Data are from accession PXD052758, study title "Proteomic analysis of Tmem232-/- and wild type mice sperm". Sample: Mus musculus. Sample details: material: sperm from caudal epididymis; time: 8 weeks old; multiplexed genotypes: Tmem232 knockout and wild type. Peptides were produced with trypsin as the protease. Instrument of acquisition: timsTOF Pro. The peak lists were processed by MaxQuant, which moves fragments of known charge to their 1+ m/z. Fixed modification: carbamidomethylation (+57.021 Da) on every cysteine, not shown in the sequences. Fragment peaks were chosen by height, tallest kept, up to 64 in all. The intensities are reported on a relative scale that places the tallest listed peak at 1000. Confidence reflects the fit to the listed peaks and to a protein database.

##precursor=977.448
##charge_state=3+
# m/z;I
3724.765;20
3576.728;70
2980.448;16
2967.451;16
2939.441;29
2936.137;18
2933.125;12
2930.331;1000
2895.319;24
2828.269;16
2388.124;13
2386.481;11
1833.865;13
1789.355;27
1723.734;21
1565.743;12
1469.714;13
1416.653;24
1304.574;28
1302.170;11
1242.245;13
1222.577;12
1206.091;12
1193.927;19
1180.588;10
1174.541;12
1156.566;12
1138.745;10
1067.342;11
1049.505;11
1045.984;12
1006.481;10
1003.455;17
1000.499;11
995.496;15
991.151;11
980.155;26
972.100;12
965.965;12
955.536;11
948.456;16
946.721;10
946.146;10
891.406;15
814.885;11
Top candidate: NTCQKEEIYHIFCGIQSLCCLEK
Probability correct: 60%
Other candidates: anything else [40%]
What each peak is:
| m/z | ion |
|---|---|
| 1003.455 | b8 |
| 1416.653 | b11 |
| 1723.734 | b13 |
| 891.406 | y7-H2O |
| 1045.984 | b17-H2O^2+ |
| 2930.331 | precursor |